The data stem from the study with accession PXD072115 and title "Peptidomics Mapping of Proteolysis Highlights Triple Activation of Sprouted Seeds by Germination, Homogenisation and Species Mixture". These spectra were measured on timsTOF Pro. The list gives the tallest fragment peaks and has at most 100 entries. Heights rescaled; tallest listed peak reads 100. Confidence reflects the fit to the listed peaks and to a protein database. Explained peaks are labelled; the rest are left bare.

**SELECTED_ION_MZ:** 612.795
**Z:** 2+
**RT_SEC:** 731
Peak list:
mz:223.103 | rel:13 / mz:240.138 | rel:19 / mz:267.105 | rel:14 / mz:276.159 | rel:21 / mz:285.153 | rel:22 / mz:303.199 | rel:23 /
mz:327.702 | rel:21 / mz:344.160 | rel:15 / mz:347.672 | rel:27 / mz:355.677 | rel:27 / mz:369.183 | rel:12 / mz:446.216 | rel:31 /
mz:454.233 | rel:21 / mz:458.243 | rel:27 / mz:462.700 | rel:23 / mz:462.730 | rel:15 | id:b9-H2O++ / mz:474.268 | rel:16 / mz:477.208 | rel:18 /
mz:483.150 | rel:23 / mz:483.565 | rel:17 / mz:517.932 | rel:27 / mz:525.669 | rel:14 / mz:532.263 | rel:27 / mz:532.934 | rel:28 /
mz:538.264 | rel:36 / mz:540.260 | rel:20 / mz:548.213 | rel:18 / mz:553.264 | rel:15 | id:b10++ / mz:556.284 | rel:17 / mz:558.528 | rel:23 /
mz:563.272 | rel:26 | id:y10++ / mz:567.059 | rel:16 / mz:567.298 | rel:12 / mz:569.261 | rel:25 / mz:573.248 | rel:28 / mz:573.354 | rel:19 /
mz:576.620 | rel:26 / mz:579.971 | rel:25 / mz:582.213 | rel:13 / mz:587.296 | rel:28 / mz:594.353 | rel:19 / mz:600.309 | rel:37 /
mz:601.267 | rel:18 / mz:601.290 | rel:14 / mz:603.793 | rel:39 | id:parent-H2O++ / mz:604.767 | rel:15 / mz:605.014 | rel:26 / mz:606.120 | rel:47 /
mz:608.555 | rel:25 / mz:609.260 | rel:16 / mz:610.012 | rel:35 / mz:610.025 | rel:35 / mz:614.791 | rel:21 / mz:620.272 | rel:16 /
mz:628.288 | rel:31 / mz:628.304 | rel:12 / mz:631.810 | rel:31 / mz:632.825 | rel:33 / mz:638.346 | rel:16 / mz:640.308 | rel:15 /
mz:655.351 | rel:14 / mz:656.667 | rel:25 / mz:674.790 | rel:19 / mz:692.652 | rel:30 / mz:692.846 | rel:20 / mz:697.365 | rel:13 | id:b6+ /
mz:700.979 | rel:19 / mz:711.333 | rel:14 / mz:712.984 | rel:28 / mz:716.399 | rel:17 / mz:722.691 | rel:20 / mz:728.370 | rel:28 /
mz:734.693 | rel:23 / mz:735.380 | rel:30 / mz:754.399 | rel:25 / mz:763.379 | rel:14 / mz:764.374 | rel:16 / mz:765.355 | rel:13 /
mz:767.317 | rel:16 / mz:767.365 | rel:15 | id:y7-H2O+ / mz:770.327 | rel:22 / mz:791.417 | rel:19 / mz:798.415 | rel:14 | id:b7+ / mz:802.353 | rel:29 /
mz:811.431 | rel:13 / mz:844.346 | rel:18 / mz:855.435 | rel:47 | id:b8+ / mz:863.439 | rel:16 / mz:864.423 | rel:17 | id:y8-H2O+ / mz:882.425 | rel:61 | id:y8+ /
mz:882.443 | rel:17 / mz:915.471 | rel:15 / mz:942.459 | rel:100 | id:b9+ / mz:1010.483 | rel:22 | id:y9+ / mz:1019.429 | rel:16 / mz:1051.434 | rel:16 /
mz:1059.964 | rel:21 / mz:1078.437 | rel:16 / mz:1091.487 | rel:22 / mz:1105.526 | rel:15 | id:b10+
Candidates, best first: {"VDQPRTTGSYT": "firm, 99%"}
Formula: C51H81N15O20 | Monoisotopic mass: 1223.5782 Da | Intensity explained: 18% | Cleavages seen: 8 of 10 | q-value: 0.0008 | Source protein: Oleosin (LOC101488878, A0A1S2Y8R4) | Observed mass: 1223.575 Da | Peptide ends: one end was not made by the enzyme | Order not fixed by the main ion series: P4-T6